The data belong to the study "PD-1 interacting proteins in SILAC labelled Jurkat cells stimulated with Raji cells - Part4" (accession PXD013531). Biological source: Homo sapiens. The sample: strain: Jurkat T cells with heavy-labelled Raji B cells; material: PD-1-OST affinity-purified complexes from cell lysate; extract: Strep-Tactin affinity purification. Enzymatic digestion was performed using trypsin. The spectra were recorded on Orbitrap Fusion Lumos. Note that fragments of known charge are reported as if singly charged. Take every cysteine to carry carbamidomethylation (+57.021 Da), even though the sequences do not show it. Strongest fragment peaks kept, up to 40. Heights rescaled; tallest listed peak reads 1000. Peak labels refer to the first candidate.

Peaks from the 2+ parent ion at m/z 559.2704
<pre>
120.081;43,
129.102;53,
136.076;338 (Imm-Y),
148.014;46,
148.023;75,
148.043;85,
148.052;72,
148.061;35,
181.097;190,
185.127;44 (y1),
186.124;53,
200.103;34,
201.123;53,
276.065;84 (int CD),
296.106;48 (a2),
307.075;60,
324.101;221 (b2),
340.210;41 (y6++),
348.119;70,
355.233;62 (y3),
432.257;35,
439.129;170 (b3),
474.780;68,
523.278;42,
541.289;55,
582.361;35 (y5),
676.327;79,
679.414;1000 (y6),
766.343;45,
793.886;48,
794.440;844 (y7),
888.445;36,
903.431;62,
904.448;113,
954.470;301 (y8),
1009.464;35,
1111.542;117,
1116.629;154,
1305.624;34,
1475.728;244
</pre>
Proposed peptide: YCDPNLGLR[Label:13C(6)15N(4)]
Estimated probability: 0.99
Other possibilities: n/a
Mods: a heavy SILAC label on R9; Molecular formula: C41[13C]6H74N10[15N]4O15S; Theoretical neutral mass: 1116.5261 Da; Precursor error: +0.1 ppm; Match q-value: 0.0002; Protein match: Tumor necrosis factor receptor superfamily member 5 (CD40, P25942); Neutral mass: 1116.526 Da; Stretches of unproven order: N5-L6, G7-L8